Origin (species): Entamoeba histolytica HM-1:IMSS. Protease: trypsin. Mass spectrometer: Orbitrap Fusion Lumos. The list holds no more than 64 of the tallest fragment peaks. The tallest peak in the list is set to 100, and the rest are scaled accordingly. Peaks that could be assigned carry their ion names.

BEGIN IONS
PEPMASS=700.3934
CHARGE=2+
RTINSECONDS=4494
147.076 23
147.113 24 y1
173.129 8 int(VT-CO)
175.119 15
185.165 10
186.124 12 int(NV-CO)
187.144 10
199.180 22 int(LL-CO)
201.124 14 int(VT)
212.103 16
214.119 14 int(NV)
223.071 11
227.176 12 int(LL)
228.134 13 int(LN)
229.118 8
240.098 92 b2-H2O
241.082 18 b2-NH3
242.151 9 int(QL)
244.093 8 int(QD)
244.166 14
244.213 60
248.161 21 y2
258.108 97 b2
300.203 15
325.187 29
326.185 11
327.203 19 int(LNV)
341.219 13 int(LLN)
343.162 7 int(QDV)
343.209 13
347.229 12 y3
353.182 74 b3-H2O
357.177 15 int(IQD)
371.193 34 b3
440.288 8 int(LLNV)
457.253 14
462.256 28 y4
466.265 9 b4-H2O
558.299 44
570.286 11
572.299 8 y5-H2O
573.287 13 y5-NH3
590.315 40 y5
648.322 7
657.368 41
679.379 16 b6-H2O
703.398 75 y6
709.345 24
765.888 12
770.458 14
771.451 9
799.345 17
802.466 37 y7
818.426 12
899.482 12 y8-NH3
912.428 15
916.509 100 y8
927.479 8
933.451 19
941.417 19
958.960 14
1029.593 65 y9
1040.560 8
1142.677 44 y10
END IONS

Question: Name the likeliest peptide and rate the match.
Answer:
  EQLLNVIQDVTK [0.99]

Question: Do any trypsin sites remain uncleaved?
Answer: No missed sites.

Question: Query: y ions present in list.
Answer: y1, y2, y3, y4, y5, y6, y7, y8, y9 and y10.